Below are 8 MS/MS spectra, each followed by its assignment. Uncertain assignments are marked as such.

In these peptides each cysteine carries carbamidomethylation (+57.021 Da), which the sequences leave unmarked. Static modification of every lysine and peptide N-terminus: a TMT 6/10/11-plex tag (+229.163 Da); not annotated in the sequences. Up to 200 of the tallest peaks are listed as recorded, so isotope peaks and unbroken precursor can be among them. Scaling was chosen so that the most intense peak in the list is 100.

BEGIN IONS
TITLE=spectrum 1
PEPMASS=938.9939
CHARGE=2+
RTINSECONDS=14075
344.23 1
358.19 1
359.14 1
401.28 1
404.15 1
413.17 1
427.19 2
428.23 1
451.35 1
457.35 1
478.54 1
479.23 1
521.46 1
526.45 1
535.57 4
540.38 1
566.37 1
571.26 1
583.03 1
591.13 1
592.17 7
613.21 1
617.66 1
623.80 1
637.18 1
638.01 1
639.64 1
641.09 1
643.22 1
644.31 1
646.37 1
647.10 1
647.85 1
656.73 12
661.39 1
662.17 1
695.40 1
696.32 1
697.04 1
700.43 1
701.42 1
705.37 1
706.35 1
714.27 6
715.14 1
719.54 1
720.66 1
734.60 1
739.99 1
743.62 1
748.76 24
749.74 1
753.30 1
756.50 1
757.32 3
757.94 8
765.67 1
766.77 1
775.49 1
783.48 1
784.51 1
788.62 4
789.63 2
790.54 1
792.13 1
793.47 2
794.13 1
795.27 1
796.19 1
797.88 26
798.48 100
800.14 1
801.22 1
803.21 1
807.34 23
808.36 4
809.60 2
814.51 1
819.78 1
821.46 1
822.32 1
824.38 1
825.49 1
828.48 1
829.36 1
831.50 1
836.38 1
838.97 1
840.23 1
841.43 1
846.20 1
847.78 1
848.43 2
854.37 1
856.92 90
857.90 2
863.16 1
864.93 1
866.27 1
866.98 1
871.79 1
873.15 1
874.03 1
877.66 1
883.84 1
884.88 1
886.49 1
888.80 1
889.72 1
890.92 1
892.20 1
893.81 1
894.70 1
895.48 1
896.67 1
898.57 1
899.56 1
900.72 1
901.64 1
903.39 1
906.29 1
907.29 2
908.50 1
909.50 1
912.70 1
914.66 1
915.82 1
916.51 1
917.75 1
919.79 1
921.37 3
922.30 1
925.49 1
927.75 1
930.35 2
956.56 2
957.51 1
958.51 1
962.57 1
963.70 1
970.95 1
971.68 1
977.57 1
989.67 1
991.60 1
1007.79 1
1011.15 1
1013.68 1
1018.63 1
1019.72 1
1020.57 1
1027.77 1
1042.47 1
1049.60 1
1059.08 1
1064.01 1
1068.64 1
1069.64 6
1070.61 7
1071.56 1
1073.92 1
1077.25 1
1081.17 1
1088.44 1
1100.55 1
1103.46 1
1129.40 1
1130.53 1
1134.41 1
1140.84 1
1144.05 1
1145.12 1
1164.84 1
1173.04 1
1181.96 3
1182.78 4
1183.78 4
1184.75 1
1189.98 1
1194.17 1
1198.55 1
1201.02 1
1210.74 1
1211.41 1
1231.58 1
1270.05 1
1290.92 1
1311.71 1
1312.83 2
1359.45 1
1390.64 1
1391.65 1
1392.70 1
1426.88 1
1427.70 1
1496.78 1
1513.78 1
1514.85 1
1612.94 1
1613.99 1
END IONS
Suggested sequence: NLNEQQILEDSVVF - fairly high
Mods: only the fixed ones
Bond coverage: 3 of 13
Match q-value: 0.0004
Precursor neutral mass: 1875.973 Da
Fragment ions: 1069.64: b7+ | 1182.78: b8+ | 1183.78: b8+ M+1 | 921.37: y8+ | 956.56: b6+ | 957.51: b6+ M+1 | 922.30: y8+ M+1

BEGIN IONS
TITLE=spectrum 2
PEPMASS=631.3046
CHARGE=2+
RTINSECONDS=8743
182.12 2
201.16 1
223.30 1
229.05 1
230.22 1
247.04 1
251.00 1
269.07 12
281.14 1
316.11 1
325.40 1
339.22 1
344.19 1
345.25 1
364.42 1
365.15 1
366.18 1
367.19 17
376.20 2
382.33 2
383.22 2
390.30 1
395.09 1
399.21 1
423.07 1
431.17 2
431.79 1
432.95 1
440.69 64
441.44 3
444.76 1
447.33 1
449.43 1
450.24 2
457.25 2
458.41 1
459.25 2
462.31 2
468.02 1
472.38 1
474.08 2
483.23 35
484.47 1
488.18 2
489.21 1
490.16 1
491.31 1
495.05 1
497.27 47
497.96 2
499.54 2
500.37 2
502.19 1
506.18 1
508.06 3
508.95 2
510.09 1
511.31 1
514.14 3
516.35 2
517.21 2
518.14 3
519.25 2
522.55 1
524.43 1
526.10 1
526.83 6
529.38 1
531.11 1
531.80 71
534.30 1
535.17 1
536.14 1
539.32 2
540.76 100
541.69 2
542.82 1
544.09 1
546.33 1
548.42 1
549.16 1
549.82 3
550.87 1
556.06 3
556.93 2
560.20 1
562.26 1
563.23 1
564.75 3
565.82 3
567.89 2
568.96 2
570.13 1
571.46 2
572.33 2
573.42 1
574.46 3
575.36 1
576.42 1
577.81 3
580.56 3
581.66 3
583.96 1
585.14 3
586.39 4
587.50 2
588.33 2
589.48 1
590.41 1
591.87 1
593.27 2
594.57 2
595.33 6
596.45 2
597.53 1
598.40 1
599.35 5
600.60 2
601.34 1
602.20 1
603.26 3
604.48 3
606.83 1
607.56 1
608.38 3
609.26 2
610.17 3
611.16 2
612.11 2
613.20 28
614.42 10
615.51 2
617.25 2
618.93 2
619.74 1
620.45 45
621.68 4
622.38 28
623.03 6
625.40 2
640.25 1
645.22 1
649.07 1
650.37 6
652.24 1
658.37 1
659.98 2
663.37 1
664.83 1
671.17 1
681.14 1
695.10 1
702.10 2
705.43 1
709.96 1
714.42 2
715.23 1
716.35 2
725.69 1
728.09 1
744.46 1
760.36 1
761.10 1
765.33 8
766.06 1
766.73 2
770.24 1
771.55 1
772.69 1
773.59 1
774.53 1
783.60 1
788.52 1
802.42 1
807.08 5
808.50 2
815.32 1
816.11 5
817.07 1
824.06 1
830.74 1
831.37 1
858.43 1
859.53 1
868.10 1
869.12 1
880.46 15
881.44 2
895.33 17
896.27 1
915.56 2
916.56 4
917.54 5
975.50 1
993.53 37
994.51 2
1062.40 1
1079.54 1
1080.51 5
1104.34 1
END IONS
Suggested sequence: HPWDDISY - high
Mods: only the fixed ones
Bond coverage: 6 of 7
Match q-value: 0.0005
Precursor neutral mass: 1260.595 Da
Fragment ions: 540.76: b7++ | 440.69: b5++ | 497.27: y4+ | 993.53: b6+ | 367.19: b1+ | 895.33: y7+ | 880.46: b5+ | 269.07: y2+ | 765.33: b4+ | 650.37: b3+ | 1080.51: b7+ | 182.12: y1+ | 881.44: b5+ M+1 | 994.51: b6+ M+1 | 896.27: y7+ M+1

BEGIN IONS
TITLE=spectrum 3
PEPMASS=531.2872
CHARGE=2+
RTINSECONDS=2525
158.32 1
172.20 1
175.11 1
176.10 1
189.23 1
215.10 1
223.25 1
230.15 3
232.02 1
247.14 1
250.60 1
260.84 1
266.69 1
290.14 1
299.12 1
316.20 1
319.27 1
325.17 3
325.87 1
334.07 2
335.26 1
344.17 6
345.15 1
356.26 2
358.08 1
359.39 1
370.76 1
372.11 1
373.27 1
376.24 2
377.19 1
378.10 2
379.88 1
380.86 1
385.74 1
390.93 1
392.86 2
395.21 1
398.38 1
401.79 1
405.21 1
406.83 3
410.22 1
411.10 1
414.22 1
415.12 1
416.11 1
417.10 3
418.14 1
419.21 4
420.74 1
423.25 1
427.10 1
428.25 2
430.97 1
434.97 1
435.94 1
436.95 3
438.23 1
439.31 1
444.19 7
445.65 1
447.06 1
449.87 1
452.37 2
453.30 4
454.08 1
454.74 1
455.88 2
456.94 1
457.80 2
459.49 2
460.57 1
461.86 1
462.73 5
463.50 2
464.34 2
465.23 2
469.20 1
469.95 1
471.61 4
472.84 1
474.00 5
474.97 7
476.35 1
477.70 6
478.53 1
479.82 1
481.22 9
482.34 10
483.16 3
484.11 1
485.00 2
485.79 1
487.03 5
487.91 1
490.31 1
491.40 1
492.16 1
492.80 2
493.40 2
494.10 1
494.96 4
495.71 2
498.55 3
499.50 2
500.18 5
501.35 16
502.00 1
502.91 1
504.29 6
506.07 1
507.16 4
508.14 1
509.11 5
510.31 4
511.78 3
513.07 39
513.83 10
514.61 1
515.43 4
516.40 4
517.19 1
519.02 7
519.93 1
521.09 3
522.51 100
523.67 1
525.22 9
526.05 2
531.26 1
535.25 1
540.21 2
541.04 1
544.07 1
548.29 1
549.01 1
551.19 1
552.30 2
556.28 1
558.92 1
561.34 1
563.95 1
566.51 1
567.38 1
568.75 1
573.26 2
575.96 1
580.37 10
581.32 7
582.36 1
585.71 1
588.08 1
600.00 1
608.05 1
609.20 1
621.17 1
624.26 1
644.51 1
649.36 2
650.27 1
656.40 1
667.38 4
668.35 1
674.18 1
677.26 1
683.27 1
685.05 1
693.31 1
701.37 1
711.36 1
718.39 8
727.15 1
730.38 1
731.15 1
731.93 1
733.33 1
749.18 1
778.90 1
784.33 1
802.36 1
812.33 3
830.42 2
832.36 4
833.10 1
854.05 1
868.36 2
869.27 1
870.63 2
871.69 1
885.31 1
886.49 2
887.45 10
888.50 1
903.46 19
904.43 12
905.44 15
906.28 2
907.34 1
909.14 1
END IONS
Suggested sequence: NHVSYGR - high
Mods: only the fixed ones
Bond coverage: 6 of 6
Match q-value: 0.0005
Precursor neutral mass: 1060.560 Da
Fragment ions: 522.51: parent-H2O++ | 482.34: y4+ | 580.37: b3+ | 887.45: b6+ | 481.22: b2+ | 718.39: y6+ | 344.17: b1+ | 453.30: a2+ | 667.38: b4+ | 483.16: y4+ M+1 | 465.23: y4-NH3+ | 830.42: b5+ | 888.50: b6+ M+1 | 668.35: b4+ M+1

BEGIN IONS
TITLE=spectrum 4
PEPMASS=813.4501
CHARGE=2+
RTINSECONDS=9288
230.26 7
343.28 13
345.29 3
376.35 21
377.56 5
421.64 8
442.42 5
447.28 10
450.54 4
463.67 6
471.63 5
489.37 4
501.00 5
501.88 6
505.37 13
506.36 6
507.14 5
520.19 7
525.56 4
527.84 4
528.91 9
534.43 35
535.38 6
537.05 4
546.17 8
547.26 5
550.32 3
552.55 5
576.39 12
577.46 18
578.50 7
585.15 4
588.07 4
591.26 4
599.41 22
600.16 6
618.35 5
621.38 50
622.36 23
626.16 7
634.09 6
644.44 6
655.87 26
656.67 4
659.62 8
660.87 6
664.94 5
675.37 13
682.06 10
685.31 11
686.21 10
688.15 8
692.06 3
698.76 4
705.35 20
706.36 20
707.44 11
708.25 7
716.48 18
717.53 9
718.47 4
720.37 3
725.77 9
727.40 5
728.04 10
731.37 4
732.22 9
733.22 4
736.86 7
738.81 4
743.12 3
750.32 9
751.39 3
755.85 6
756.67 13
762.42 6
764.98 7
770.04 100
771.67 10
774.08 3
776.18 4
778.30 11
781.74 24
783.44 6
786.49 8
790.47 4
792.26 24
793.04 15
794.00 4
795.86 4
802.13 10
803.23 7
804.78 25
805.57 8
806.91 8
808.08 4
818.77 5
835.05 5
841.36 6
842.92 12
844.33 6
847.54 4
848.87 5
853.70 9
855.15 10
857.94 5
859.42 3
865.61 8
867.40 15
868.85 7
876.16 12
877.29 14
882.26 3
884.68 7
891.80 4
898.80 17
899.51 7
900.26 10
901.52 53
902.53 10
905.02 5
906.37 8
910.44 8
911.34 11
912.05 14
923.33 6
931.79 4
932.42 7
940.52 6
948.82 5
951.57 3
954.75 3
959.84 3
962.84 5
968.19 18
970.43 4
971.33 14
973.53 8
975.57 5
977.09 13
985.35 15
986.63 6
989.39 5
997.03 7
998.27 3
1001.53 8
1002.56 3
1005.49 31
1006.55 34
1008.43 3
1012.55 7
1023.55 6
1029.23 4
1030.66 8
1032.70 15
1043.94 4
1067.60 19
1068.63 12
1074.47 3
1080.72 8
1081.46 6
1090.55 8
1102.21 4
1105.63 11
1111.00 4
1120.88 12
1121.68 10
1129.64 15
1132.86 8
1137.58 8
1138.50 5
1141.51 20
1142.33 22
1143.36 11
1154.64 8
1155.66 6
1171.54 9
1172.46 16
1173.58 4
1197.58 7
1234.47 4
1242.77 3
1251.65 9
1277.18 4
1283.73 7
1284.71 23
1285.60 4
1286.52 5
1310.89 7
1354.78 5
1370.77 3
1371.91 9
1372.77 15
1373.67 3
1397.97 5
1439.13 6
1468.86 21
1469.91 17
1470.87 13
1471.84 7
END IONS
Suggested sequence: IYDCEGLGLK - fairly high
Mods: only the fixed ones
Bond coverage: 5 of 9
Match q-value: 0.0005
Precursor neutral mass: 1624.886 Da
Fragment ions: 621.38: b3+ | 1005.49: y7+ | 622.36: b3+ M+1 | 376.35: y1+ | 716.48: y5+ | 343.28: b1+ | 717.53: y5+ M+1 | 1137.58: b8+ | 910.44: b5+ | 1283.73: y9+ | 1138.50: b8+ M+1 | 489.37: y2+

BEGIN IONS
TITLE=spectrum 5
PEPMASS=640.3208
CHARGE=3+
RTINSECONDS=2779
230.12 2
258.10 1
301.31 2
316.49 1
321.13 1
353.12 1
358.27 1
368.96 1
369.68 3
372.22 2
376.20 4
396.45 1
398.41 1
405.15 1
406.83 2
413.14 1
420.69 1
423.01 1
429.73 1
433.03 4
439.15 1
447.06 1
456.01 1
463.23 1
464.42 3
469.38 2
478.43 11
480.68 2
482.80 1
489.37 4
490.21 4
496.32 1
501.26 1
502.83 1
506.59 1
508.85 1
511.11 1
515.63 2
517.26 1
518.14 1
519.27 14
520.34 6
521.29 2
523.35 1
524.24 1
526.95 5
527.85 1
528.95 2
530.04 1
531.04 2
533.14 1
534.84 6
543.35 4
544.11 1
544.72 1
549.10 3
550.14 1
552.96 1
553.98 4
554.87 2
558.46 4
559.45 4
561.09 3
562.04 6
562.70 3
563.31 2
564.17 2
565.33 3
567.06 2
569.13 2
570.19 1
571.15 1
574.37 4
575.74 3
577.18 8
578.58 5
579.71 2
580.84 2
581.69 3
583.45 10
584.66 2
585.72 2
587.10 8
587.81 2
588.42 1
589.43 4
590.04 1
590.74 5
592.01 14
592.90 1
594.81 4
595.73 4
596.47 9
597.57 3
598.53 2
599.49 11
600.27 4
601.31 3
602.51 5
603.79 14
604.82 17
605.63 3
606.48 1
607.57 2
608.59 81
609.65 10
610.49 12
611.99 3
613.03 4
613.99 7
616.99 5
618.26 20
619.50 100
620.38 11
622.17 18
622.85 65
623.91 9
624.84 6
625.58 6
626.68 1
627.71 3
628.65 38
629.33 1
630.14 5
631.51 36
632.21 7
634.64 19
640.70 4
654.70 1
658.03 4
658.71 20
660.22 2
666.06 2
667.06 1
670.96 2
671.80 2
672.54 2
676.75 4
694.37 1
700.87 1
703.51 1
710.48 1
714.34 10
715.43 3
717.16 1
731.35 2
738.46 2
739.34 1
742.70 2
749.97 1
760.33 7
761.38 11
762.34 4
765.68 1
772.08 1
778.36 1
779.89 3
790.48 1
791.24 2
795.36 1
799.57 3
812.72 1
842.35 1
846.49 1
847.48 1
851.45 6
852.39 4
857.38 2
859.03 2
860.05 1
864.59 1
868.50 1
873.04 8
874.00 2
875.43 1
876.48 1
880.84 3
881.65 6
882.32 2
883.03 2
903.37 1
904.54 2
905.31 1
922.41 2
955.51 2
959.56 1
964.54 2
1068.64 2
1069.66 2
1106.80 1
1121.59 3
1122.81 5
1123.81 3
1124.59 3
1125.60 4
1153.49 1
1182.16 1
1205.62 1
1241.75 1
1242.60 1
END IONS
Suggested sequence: AVGGSHGCIHHSSVER - fairly high
Mods: only the fixed ones
Bond coverage: 7 of 15
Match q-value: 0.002
Precursor neutral mass: 1917.941 Da
Fragment ions: 634.64: parent-H2O+++ | 603.79: b10++ | 478.43: b8++ | 714.34: y6+ | 583.45: b5-H2O+ | 873.04: b15++ | 577.18: y5+ | 851.45: y7+ | 490.21: y4+ | 852.39: y7+ M+1 | 955.51: b8+ | 738.46: b6+ | 1068.64: b9+ | 1069.66: b9+ M+1 | 739.34: b6+ M+1

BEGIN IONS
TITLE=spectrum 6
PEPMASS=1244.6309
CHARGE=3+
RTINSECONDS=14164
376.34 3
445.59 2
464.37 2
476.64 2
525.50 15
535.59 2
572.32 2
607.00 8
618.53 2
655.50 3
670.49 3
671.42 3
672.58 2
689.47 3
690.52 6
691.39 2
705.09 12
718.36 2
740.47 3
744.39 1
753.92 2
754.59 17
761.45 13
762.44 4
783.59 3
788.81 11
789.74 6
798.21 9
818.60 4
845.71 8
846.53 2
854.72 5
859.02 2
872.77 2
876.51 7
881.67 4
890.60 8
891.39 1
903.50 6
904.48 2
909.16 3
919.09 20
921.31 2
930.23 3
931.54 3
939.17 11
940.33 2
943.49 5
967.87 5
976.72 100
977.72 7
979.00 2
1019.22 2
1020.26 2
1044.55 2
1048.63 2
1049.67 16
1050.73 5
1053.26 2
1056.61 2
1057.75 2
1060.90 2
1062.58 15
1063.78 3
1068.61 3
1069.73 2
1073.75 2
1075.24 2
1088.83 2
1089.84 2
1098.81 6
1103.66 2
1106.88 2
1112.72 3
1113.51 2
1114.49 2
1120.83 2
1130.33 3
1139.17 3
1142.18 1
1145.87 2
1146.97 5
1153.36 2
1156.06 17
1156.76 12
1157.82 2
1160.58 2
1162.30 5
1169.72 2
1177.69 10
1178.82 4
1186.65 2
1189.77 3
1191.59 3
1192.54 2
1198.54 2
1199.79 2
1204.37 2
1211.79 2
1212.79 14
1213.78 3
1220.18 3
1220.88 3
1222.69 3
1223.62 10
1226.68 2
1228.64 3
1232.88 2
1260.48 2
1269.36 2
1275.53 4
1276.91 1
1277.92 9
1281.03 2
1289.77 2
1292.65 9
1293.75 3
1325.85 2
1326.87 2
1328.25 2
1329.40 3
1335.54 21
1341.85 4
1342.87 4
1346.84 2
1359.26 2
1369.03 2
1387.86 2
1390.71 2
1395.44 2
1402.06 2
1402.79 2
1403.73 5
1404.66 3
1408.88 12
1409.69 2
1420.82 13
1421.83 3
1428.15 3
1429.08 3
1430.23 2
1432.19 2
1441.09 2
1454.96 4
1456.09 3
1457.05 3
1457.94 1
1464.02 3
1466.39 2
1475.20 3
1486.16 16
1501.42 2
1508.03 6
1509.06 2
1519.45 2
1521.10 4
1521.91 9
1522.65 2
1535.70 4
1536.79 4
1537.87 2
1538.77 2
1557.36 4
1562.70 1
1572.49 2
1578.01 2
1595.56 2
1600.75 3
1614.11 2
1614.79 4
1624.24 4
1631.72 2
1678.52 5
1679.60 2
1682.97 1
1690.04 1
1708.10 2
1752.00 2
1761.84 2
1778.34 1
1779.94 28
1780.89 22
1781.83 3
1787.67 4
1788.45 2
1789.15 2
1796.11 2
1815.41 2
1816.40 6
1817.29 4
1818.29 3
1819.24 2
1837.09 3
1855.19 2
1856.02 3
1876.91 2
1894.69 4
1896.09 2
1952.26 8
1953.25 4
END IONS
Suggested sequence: SFIKDYPVVSIEDPFDQDDWDAWQK at M+1 - high
Mods: only the fixed ones
Bond coverage: 16 of 24
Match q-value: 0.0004
Precursor neutral mass: 3730.871 Da (M+1 peak)
Fragment ions: 976.72: b13++ | 1779.94: y12+ | 1780.89: y12+ M+1 | 1335.54: b19++ | 919.09: b12++ | 1156.06: b16++ | 754.59: b9++ | 1486.16: b21++ | 1049.67: b5+ | 525.50: b5++ | 1062.58: y6+ | 1212.79: b6+ | 1420.82: y9+ | 761.45: y4+ | 705.09: b8++ | 1408.88: b8+ | 939.17: y13-H2O++ | 1177.69: y7+ | 1292.65: y8+ | 798.21: b10++ | 1277.92: b18++ | 890.60: y12++ | 607.00: b6++ | 1952.26: b13+ | 876.51: y5+ | 690.52: y3+ | 1508.03: b9+ | 1403.73: y9-NH3+ | 1050.73: b5+ M+1 | 1536.79: y10+ M+1 | 1341.85: y20++ | 1953.25: b13+ M+1 | 1535.70: y10+ | 1178.82: y7+ M+1 | 762.44: y4+ M+1 | 1220.18: b17++ | 1421.83: y9+ M+1 | 1404.66: y9-NH3+ M+1 | 1112.72: y16++ | 1837.09: b12+ | 1293.75: y8+ M+1 | 1213.78: b6+ M+1 | 376.34: y1+ | 1063.78: y6+ M+1 | 1509.06: b9+ M+1 | 691.39: y3+ M+1 | 1409.69: b8+ M+1

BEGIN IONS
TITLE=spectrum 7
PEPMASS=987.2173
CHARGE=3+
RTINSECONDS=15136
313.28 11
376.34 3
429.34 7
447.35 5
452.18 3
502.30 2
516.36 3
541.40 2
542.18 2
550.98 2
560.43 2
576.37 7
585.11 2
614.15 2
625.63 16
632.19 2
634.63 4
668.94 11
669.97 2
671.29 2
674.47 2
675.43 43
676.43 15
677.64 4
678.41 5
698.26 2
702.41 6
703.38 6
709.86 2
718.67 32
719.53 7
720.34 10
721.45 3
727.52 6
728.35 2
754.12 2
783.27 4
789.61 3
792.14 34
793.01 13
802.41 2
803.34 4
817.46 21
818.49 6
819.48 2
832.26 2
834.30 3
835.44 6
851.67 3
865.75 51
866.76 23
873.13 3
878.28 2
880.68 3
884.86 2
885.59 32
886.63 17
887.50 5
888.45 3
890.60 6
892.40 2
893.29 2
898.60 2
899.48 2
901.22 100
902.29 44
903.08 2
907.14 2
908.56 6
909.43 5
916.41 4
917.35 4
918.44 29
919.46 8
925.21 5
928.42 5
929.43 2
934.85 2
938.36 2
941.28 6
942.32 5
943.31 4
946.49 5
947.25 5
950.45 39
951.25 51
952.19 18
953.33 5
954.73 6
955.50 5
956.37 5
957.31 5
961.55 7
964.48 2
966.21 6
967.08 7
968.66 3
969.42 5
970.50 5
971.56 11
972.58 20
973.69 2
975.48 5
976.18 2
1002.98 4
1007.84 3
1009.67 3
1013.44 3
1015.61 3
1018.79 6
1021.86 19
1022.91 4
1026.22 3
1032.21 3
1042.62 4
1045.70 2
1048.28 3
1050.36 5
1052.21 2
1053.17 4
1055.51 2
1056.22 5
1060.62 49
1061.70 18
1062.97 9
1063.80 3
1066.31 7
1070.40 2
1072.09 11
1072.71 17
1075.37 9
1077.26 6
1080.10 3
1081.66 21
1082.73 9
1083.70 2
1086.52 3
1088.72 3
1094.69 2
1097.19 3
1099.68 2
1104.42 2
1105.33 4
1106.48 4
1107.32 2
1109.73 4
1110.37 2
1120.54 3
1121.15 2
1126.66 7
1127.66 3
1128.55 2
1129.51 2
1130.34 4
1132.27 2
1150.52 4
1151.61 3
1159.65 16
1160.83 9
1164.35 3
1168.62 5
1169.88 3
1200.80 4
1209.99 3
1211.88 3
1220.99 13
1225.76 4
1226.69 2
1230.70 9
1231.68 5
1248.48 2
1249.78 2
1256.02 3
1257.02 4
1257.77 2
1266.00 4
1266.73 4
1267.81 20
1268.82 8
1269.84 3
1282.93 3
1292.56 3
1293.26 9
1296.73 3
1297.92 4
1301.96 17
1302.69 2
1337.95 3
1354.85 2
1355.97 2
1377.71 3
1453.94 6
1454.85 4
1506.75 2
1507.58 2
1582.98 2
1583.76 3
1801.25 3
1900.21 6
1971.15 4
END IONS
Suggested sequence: AQFVPLPVSVSVEFAVAATD(-h2o)CIAK - low / AQFVPLPVSVSVEFAVAAT(-h2o)DCIAK - very low
Precursor neutral mass: 2958.630 Da
Fragment ions under the best match: 901.22: b15++ | 865.75: b14++ | 1060.62: y8+ | 675.43: b4+ | 950.45: b16++ | 792.14: b13++ | 885.59: b6+ | 718.67: b12-H2O++ | 918.44: y6+ | 1081.66: b8+ | 817.46: y5+ | 972.58: y7-NH3+ | 1267.81: b10+ | 1021.86: b18++ | 1061.70: y8+ M+1 | 886.63: b6+ M+1 | 1159.65: y9+ | 676.43: b4+ M+1 | 971.56: y7-H2O+ | 1072.09: b19++ | 720.34: y4+ | 1082.73: b8+ M+1 | 1230.70: y10+ | 1160.83: y9+ M+1 | 1268.82: b10+ M+1 | 919.46: y6+ M+1 | 576.37: b3+ | 1453.94: b12+ | 818.49: y5+ M+1 | 447.35: y2+ | 1231.68: y10+ M+1 | 1168.62: b9+ | 1042.62: y8-H2O+ | 1454.85: b12+ M+1 | 1971.15: b17+ | 376.34: y1+ | 721.45: y4+ M+1 | 1377.71: y11+ | 560.43: y3+ | 1582.98: b13+ | 1507.58: y12+ M+1 | 1506.75: y12+ | 1354.85: b11+ | 973.69: y7-NH3+ M+1

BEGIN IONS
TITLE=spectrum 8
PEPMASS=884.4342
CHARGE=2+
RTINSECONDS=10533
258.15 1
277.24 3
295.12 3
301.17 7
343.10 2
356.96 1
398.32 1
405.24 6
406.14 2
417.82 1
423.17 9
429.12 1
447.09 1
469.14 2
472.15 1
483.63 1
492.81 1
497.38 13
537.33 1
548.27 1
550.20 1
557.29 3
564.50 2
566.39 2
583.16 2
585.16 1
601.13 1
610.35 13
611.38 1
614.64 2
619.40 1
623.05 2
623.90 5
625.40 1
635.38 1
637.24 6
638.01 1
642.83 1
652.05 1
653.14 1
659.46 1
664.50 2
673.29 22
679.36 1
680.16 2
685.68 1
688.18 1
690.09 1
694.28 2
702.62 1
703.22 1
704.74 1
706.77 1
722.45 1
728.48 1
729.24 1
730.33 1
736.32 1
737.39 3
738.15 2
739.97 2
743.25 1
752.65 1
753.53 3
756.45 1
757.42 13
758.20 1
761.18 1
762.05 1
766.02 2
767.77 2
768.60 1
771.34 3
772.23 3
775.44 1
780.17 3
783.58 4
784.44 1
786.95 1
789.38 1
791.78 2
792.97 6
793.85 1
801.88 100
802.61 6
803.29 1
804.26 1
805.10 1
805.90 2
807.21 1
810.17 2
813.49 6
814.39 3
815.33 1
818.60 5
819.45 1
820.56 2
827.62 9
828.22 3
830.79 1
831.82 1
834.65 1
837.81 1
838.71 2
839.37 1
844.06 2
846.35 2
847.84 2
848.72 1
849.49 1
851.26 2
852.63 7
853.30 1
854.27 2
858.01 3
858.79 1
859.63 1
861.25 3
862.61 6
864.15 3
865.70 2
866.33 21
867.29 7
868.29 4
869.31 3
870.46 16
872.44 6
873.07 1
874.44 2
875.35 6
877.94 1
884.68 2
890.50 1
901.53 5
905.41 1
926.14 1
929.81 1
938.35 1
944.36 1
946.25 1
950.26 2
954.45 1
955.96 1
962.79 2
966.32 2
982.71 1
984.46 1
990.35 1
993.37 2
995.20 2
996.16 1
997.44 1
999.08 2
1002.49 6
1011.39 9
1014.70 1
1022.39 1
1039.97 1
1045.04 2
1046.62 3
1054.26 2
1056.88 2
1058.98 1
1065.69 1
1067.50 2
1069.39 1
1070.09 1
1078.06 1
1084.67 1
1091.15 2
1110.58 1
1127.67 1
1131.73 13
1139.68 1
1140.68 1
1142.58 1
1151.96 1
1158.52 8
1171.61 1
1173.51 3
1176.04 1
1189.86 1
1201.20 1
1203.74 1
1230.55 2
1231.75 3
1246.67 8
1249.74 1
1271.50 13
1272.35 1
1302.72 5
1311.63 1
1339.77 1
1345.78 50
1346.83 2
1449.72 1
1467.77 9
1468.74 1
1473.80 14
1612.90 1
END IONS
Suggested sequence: APVIM(ox)GSTEDVQEF - high
Mods: oxidation on M5
Bond coverage: 10 of 13
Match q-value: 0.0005
Precursor neutral mass: 1766.854 Da
Fragment ions: 1345.78: b11+ | 1473.80: b12+ | 757.42: b5+ | 1131.73: b9+ | 497.38: b3+ | 1271.50: y11+ | 610.35: b4+ | 423.17: y3+ | 1011.39: y9+ | 1467.77: y13+ | 1158.52: y10+ | 1246.67: b10+ | 301.17: b1+ | 637.24: y5+ | 405.24: y3-H2O+ | 1002.49: b8+ | 901.53: b7+ | 295.12: y2+ | 277.24: y2-H2O+ | 1346.83: b11+ M+1 | 406.14: y3-H2O+ M+1 | 1468.74: y13+ M+1 | 611.38: b4+ M+1 | 1272.35: y11+ M+1

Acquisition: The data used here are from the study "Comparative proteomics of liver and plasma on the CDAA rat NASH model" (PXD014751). The sample was obtained from Rattus norvegicus. Sample conditions: strain: Han Wistar (RjHan:WI); time: 12 weeks on diet; diet: CDAA and CSAA animals mixed in one TMT plex. Digestion: trypsin. Peptides were fragmented with CID and the spectra were recorded on Orbitrap Fusion Lumos. Fragment masses are of low resolution, good to about 0.5 m/z.